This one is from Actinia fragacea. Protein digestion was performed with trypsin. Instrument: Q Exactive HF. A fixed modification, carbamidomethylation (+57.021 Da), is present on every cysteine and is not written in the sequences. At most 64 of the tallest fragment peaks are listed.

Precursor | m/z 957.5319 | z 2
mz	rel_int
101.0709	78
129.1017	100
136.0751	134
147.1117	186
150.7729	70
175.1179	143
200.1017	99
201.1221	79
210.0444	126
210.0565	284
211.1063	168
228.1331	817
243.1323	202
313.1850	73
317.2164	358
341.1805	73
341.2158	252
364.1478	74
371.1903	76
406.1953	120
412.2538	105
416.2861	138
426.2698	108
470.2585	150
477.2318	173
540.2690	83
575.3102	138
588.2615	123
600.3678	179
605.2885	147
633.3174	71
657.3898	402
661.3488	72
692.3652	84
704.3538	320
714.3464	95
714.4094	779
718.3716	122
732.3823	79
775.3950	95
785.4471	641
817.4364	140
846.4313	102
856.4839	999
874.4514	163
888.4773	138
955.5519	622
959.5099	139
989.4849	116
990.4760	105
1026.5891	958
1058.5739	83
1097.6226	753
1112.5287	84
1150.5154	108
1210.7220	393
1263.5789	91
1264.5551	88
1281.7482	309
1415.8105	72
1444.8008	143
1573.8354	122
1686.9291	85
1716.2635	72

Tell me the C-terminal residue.
Lysine (K)

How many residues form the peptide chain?
Residue count: 20.

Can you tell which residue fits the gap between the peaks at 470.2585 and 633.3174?
Observed 163.0589, residue mass 163.0633, matched to tyrosine (Y).

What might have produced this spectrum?
VQIEYALAAVAAGGPSVGIK
Chance of being right: 90%

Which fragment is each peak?
- 101.0709: imm(Q)
- 129.1017: y1-H2O+
- 136.0751: imm(Y)
- 147.1117: y1+
- 200.1017: int AAG
- 211.1063: b2-NH3+
- 228.1331: b2+
- 243.1323: int IE
- 313.1850: int AAVA
- 317.2164: y3+
- 341.1805: int GPSV
- 341.2158: b3+
- 364.1478: int EYA
- 371.1903: int QIE
- 406.1953: int IEY
- 416.2861: y4+
- 470.2585: b4+
- 477.2318: int IEYA
- 600.3678: y6+
- 633.3174: b5+
- 657.3898: y7+
- 704.3538: b6+
- 714.4094: y8+
- 785.4471: y9+
- 817.4364: b7+
- 856.4839: y10+
- 888.4773: b8+
- 955.5519: y11+
- 959.5099: b9+
- 1026.5891: y12+
- 1058.5739: b10+
- 1097.6226: y13+
- 1281.7482: y15+
- 1444.8008: y16+
- 1573.8354: y17+
- 1686.9291: y18+